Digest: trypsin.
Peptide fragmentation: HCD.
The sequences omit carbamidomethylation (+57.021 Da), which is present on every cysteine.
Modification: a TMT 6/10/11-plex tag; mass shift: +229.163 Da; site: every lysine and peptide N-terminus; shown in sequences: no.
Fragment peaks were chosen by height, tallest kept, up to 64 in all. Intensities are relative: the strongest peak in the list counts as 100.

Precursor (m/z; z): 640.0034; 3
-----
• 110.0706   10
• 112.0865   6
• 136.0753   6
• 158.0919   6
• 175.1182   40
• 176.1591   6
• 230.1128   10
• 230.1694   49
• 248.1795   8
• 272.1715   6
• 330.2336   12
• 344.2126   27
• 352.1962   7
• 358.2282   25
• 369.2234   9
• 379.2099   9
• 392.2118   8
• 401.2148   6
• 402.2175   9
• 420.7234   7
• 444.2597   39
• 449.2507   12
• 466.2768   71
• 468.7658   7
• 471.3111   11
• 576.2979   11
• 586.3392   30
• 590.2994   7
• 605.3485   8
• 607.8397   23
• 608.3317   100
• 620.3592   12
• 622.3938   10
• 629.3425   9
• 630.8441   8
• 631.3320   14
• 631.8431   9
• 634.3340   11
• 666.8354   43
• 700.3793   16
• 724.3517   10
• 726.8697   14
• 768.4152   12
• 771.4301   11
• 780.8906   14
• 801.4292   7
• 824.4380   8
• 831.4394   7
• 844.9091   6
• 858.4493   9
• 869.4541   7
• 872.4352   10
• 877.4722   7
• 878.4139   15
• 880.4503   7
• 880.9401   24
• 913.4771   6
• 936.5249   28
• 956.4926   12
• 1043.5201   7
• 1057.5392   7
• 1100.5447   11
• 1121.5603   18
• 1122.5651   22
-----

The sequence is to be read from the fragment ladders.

Precursor record: m/z 640.0034 | charge 3+ | neutral mass 1916.988 Da.

y series, read from the C-terminus, starting from water plus a proton (19.018):
y1 175.1182: +156.1004 = R
y2 272.1715: +97.0533 = P
y3 369.2234: +97.0519 = P
y4 466.2768: +97.0534 = P
The gap from the last y ion to the whole peptide (MH+) is 1451.72, which corresponds to a gap, left open

b-ion ladder, read starting at the N-terminus, from a single proton (1.007):
b1 358.2282: +357.2209 = Q with the terminal +229.16
b2 471.3111: +113.0829 = L/I
b3 586.3392: +115.0281 = D
b4 700.3793: +114.0401 = N
b5 801.4292: +101.0499 = T
b6 858.4493: +57.0201 = G

Across the two ladders, b 858.4493 to the complement of y 466.2768: 594.28 = a gap, left open

Result: QLDNTG[594.28]PPPR, incomplete where a mass is shown. Leu and Ile weigh the same, so both are written L.

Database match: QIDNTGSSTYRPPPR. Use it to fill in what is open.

The gap of 594.28 is SSTYR, calculated 594.276.
Peptide mass: 1916.991 Da (calculated).

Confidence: 0.99
Marked peaks: y1 175.1182 | y2 272.1715 | y3 369.2234 | y4 466.2768 | y12 2+ 666.8354 | y13 2+ 724.3517 | y14 2+ 780.8906 | b1 358.2282 | b2 471.3111 | b3 586.3392 | b4 700.3793 | b5 801.4292 | b6 858.4493 | b11 2+ 726.8697 | y1-NH3 158.0919 | y3-NH3 352.1962 | y4-NH3 449.2507 | y5-NH3 605.3485 | y6-NH3 768.4152 | y7-NH3 869.4541 | y8-NH3 956.4926 | y9-NH3 1043.5201 | y10-NH3 1100.5447 | a1 330.2336 | p-NH3 3+ 634.3340 | imm. R-NH3 112.0865 | imm. Y 136.0753 | whole tag 230.1694